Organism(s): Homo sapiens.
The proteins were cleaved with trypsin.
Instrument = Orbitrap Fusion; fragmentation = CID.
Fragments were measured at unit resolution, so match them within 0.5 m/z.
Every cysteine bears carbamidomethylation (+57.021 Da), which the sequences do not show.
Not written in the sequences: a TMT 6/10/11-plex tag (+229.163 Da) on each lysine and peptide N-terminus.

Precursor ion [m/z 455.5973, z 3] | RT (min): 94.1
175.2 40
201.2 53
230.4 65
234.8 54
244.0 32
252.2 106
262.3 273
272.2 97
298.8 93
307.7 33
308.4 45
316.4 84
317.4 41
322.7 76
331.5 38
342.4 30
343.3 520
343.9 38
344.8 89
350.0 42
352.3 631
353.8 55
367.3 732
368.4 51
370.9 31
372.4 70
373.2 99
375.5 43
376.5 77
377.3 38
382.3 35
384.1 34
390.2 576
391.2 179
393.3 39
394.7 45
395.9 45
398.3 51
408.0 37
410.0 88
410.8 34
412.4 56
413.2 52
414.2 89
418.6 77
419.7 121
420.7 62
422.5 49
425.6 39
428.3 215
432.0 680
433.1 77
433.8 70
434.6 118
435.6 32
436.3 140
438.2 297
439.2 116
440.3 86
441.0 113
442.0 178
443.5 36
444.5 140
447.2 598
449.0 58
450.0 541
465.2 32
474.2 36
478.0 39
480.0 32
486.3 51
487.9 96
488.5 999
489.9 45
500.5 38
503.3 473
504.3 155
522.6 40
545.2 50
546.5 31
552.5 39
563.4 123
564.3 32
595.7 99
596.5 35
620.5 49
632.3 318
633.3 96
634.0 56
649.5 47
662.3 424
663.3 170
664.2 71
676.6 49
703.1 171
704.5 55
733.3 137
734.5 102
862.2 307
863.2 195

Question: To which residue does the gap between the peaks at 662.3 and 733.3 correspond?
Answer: Gap of 71.0 observed, consistent with residue mass 71.0 for alanine (A).

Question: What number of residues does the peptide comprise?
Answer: 10 amino acid residues.

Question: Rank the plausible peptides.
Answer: VFSVAELQSR - 99%

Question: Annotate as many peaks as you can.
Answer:
mz,ion
252.2,y4^2+
262.3,y2
352.3,y6^2+
367.3,b5^2+
373.2,y3-17
390.2,y3
391.2,y3 M+1
432.0,b6^2+
436.3,y8-18^2+
450.0,parent-18^3+
488.5,b7^2+
503.3,y4
504.3,y4 M+1
563.4,b3
564.3,b3 M+1
595.7,b9^2+
632.3,y5
633.3,y5 M+1
662.3,b4
663.3,b4 M+1
733.3,b5

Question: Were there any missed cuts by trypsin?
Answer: None present.

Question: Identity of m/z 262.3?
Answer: Peak m/z 262.3 -> y2: the last 2 residues (SR), charge 1+.

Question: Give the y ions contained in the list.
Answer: y2, y3, y4, y5 and y6.